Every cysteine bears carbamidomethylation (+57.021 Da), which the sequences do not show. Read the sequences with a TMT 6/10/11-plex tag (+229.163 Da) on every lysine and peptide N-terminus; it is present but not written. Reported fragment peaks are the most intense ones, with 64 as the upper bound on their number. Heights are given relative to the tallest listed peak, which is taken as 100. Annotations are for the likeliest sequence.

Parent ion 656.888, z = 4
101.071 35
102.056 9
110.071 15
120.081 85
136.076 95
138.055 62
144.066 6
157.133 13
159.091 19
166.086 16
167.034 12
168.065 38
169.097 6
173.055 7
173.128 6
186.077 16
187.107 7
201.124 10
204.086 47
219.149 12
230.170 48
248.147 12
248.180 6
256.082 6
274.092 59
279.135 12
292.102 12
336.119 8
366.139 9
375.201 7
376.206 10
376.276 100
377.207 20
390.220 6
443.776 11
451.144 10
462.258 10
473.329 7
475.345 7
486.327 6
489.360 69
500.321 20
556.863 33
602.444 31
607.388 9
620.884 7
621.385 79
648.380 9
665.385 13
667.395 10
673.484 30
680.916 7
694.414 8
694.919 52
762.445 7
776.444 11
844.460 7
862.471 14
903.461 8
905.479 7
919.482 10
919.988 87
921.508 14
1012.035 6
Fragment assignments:
y1 +K	376.28
y2 +L	489.36
y3 +L	602.44
y4 +A	673.48
b4 2+	443.78
b5 2+ +I	500.32
b6 2+ +L	556.86
b7 2+ +E	621.39
b8 2+ +F	694.92
b9 2+ +Y	776.44
b11 2+ +GD	862.47
b12 2+ +D	919.99
internal-GD	173.06
internal-YGD	336.12
internal-YGDD	451.14
immonium Q	101.07
immonium E	102.06
immonium F	120.08
immonium Y	136.08
intact tag	230.17
Sequences that fit:
1. KNQGILEFYGDDIALLK, 0.99
Chemical formula: C113[13C]12H201N24[15N]3O33; Monoisotopic mass: 2623.5194 Da; Share of listed intensity explained: 58%; Bonds covered: 12 of 16; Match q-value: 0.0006; Neutral mass: 2623.523 Da; Stretches of unproven order: K1-G4, G10-D11

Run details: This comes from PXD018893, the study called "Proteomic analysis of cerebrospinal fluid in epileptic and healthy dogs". In terms of species, the sample is from Canis lupus familiaris. CSF proteins (35 µg) reduced, alkylated, acetone-precipitated, trypsin-digested, TMT sixplex labelled with pooled internal standard; nanoLC on 50 cm PepMap C18, 120 min gradient, Q Exactive Plus positive mode DDA Top8 with HCD. Recorded for this sample: material: cerebrospinal fluid. Enzyme: trypsin. Data were collected on Q Exactive Plus.